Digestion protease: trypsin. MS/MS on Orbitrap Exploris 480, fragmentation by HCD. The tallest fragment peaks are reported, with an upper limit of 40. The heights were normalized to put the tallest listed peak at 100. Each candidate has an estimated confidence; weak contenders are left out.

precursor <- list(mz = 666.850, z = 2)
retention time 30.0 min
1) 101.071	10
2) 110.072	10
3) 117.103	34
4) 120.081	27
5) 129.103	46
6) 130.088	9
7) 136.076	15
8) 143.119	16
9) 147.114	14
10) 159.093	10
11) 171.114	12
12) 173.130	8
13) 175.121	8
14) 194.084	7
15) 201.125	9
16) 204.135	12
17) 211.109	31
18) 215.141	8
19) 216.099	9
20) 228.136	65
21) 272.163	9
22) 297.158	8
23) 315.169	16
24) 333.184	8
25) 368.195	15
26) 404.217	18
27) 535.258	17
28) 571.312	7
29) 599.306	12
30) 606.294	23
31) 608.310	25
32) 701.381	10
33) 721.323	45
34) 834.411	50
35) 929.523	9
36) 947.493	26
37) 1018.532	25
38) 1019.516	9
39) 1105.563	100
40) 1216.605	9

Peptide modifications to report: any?
No, there is none to report.

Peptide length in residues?
Length: 13 residues.

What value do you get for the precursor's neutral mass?
(m/z − 1.00728) × 2 = 1331.685 Da.

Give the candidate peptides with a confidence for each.
#1 VQSALLDAMAEGK - near certain, 99%

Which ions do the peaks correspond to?
Q immonium 101.071 | y1-18 129.103 | y1-17 130.088 | y1 147.114 | y2 204.135 | b2-17 211.109 | int. QS 216.099 | b2 228.136 | int. SAL 272.163 | b3-18 297.158 | b3 315.169 | b4-18 368.195 | y4 404.217 | y5 535.258 | y6 606.294 | y12-18(2+) 608.310 | y7 721.323 | y8 834.411 | y9 947.493 | y10 1018.532 | y11 1105.563 | y12-17 1216.605

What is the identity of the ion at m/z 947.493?
The peak at m/z 947.493 is y9: the last 9 residues (LLDAMAEGK), charge 1+.